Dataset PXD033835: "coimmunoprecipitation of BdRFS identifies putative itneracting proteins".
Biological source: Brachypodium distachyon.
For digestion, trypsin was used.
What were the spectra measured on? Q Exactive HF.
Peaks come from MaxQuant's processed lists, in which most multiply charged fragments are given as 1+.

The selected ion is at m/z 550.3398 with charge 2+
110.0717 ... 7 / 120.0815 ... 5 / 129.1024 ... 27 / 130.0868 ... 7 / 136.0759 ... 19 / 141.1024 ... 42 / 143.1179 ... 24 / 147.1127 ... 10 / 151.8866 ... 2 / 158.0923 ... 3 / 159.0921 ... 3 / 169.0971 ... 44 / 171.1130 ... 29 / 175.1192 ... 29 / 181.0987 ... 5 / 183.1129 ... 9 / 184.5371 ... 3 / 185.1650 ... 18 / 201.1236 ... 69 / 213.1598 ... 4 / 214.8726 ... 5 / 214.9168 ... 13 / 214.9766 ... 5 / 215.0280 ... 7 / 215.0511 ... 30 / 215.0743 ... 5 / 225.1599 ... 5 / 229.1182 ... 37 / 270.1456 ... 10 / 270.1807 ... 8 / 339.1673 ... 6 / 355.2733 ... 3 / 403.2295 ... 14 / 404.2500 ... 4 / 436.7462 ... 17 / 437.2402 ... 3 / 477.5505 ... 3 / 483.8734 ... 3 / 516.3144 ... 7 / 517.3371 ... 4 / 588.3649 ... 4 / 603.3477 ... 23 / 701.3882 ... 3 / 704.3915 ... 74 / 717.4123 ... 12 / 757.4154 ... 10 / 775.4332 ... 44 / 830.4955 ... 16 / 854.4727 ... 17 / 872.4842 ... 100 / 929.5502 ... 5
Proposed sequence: VAVIEALKEK
Confidence in the match: 90%
Mods: none
Elemental formula: C50H90N12O15
Monoisotopic mass: 1098.6649 Da
Mass error: +0.2 ppm
Backbone bonds with an ion: 7 of 9
Observed mass: 1098.665 Da
Ion assignments: 129.10 y1-H2O | 130.09 y1-NH3 | 143.12 a2 | 147.11 y1 | 171.11 b2 | 270.18 b3 | 404.25 y3 | 517.34 y4 | 588.36 y5 | 717.41 y6 | 830.50 y7